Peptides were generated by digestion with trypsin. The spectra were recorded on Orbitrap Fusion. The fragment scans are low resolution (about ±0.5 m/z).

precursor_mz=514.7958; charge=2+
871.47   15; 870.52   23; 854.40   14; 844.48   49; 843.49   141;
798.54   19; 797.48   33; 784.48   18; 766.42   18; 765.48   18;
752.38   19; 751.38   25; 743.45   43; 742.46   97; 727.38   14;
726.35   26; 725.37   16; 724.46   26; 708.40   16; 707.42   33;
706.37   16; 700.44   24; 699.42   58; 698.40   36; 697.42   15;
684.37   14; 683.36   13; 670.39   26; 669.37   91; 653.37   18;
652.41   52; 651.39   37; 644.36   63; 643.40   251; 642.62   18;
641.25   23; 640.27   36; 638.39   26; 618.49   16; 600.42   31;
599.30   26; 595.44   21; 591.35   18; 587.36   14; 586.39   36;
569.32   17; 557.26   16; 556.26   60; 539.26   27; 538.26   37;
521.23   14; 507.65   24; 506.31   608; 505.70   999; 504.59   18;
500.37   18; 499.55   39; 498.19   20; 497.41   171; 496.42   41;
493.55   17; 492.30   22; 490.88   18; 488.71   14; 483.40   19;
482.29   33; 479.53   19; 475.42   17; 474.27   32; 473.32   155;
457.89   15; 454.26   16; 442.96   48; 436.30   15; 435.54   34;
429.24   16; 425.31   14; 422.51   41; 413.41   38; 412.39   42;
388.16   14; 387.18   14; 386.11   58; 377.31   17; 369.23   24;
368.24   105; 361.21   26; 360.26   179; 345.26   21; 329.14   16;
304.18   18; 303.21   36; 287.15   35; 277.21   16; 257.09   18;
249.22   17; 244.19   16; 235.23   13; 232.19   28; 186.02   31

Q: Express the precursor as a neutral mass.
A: A neutral mass of 1027.577 Da follows from (m/z − 1.00728) × 2.

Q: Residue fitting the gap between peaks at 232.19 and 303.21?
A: The residue matching the gap of 71.02 is alanine (A), residue mass 71.04.

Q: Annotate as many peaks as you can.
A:
| m/z | ion |
|---|---|
| 232.19 | y2 +GR |
| 303.21 | y3 +A |
| 360.26 | y4 +G |
| 473.32 | y5 +I |
| 586.39 | y6 +I |
| 643.40 | y7 +G |
| 742.46 | y8 +V |
| 843.49 | y9 +T |
| 186.02 | b2 +GQ |
| 287.15 | b3 +T |
| 386.11 | b4 +V |
| 556.26 | b6 +GI |
| 669.37 | b7 +I |
| 726.35 | b8 +G |
| 797.48 | b9 +A |
| 724.46 | y8-H2O |
| 368.24 | b4-H2O |
| 538.26 | b6-H2O |
| 651.39 | b7-H2O |
| 652.41 | b7-NH3 |
| 698.40 | a8 |
| 505.70 | parent-H2O²⁺ |
| 361.21 | y4 13C |
| 387.18 | b4 13C |
| 474.27 | y5 13C |
| 557.26 | b6 13C |
| 587.36 | y6 13C |
| 644.36 | y7 13C |
| 653.37 | b7-NH3 13C |
| 670.39 | b7 13C |
| 727.38 | b8 13C |
| 743.45 | y8 13C |
| 798.54 | b9 13C |
| 844.48 | y9 13C |

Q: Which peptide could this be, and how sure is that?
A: GQTVGIIGAGR
Confidence: 99%

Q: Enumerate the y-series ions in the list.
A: y2, y3, y4, y5, y6, y7, y8 and y9.